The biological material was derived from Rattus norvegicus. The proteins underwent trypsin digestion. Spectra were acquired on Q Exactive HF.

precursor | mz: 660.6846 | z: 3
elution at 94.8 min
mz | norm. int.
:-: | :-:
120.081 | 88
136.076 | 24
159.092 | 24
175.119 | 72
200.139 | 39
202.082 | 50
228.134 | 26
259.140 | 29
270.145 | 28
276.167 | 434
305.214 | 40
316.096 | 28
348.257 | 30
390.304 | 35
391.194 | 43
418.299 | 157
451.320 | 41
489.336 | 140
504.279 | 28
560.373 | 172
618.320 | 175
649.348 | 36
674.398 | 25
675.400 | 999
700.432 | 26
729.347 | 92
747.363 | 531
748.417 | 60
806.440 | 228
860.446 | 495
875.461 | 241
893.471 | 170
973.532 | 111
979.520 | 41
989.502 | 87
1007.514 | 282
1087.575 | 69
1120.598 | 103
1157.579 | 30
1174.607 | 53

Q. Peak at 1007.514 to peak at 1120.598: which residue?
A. The step is 113.084; leucine or isoleucine (L/I) has residue mass 113.084 and matches it.

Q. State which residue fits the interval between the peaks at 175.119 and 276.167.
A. The distance between the peaks is 101.048, which fits the residue mass of threonine (T), 101.048.

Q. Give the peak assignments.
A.
175.119  y1
200.139  internal-NL-CO
202.082  internal-SN
228.134  internal-NL
259.140  y2-NH3
276.167  y2
305.214  whole tag
390.304  a1
391.194  y3
418.299  b1
489.336  b2
504.279  y4
560.373  b3
618.320  y5
675.400  b4
729.347  y6-H2O
747.363  y6
806.440  b5
860.446  y7
875.461  b6-H2O
893.471  b6
973.532  y8
979.520  a7
989.502  b7-H2O
1007.514  b7
1087.575  y9
1120.598  b8
1157.579  y10-NH3
1174.607  y10

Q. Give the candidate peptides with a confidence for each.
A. (tmtpro)-IAADMSNLIENLDTR
Est. probability: 0.99
Other candidates: none found

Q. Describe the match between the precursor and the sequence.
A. m/z (calc) = 660.6846; error = +0.1 ppm.

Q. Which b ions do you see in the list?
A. b1, b2, b3, b4, b5, b6, b7 and b8.

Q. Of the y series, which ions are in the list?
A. y1, y2, y3, y4, y5, y6, y7, y8, y9 and y10.

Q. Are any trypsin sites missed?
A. There are none.